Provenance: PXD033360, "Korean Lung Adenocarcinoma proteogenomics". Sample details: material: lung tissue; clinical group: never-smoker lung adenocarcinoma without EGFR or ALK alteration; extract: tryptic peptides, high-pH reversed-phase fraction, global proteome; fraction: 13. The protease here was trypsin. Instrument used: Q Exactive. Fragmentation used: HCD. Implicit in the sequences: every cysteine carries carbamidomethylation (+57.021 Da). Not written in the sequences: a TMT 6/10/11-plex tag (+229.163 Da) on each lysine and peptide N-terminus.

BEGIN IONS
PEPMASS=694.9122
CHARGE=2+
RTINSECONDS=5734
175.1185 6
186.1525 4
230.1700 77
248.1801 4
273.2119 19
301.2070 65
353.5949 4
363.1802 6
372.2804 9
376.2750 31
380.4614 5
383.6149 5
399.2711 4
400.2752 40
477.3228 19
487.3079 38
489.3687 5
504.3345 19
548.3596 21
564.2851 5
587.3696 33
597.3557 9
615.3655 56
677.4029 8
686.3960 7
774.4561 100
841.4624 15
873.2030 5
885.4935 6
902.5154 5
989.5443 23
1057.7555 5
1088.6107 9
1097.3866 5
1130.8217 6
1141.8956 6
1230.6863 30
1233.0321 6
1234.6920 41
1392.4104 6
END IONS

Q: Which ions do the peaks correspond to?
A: 774.46 y5+, 230.17 whole tag, 301.21 b1+, 615.37 b4+, 400.28 b2+, 487.31 b3+, 587.37 a4+, 376.28 y1+, 989.54 y7+, 548.36 y3+, 273.21 a1+, 477.32 y2+, 841.46 b6+, 372.28 a2+, 597.36 b4-H2O+, 1088.61 y8+, 677.40 y4+, 686.40 p-NH3++, 885.49 y6-NH3+, 902.52 y6+

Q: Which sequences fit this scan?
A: AVSQPEATK [0.99]

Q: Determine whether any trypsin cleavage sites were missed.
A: No.